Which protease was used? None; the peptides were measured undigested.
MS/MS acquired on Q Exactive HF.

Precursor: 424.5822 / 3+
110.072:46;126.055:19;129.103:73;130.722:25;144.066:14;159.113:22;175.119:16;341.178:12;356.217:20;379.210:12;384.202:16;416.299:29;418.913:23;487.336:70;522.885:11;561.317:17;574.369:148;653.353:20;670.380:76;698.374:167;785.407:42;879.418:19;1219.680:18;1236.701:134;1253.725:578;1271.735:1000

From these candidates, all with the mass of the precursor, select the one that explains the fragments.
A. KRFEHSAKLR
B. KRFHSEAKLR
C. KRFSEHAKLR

A; KRFEHSAKLR.

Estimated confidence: 0.99
Fragment assignments: imm. H at 110.072 | y1 at 175.119 | b5-NH3^2+ at 341.178 | y6^2+ at 356.217 | b6-H2O^2+ at 384.202 | y3 at 416.299 | y4 at 487.336 | b4 at 561.317 | y5 at 574.369 | a5 at 670.380 | b5 at 698.374 | b6 at 785.407 | parent at 1271.735